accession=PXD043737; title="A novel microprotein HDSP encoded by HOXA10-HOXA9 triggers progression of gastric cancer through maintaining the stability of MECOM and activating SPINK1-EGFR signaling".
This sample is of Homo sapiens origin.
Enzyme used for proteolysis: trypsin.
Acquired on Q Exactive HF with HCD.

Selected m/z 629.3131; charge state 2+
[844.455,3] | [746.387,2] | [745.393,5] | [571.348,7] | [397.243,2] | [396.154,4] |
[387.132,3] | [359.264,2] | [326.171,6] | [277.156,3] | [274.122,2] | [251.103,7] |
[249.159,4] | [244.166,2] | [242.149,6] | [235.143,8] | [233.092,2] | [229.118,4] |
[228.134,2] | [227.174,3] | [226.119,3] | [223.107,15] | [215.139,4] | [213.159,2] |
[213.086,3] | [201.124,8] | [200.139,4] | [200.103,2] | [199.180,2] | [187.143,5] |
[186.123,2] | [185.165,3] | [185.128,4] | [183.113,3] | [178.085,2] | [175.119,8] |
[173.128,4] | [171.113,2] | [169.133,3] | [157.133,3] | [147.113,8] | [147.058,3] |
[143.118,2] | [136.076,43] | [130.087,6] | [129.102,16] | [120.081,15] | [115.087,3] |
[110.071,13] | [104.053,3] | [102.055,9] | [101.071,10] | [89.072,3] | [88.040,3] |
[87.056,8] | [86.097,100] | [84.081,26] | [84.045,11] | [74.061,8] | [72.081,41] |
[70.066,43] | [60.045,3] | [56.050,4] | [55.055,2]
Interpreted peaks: 147.113 is y1, 359.264 is y3, 571.348 is y5, 745.393 is y6, 844.455 is y7, 251.103 is b2, 129.102 is y1-H2O, 130.087 is y1-NH3, 233.092 is b2-H2O, 396.154 is b3-H2O, 223.107 is a2, 185.165 is internal LV-CO, 201.124 is internal DL-CO, 213.086 is internal PD, 213.159 is internal LV, 229.118 is internal DL, 274.122 is internal VC(pam), 326.171 is internal PDL, 387.132 is internal C(pam)PD, 60.045 is immonium S, 70.066 is immonium P, 72.081 is immonium V, 84.081 is immonium K-NH3, 86.097 is immonium L/I, 88.040 is immonium D, 136.076 is immonium Y
What it could be:
1) YSYVC(pam)PDLVK, 0.99
PTMs: propionamide on C5; Formula: C58H88N12O17S; Theoretical neutral mass: 1256.6111 Da; Precursor mass error: +0.4 ppm; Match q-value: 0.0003; Source protein: Actin-related protein 3 (ACTR3, P61158); Location: 231-240; Organism: Homo sapiens; Residues the ladder does not order: Y1-S2, P6-D7, L8-V9